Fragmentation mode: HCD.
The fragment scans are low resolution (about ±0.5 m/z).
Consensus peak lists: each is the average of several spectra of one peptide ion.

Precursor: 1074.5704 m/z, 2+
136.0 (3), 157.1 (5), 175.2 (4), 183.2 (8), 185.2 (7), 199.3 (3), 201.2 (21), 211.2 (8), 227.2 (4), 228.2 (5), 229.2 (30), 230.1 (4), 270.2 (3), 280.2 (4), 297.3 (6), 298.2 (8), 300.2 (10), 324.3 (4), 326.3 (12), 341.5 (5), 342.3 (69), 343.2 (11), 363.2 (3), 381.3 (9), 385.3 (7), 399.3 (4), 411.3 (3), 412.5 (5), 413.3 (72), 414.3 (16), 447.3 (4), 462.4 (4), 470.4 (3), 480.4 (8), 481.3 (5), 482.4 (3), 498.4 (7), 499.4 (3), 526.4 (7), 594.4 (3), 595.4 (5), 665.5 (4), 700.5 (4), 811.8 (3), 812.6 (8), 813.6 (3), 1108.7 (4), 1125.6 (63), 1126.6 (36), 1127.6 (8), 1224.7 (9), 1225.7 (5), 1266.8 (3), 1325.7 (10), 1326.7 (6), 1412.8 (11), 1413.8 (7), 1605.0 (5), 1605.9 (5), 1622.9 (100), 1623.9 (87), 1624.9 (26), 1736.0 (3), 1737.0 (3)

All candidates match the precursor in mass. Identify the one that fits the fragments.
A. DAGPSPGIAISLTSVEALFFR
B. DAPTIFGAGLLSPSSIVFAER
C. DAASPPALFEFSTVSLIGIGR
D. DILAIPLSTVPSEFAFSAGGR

The answer is D.

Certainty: very high, 99%
Fragment assignments:
- y16, 1622.9
- y16 M+1, 1623.9
- b4, 413.3
- b3, 342.3
- y11, 1125.6
- y11 M+1, 1126.6
- b2, 229.2
- a2, 201.2
- b4 M+1, 414.3
- y14, 1412.8
- y13, 1325.7
- y12, 1224.7
- y8, 812.6
- b2-H2O, 211.2
- a5, 498.4
- b5, 526.4
- y14 M+1, 1413.8
- a4, 385.3
- y13 M+1, 1326.7
- y12 M+1, 1225.7
- y1-H2O, 157.1
- y16-H2O, 1605.0
- a6, 595.4
- y11-NH3, 1108.7
- y5, 447.3
- b3-H2O, 324.3
- y7, 665.5
- y1, 175.2
- y6, 594.4
- y8 M+1, 813.6
- y17, 1736.0
- y17 M+1, 1737.0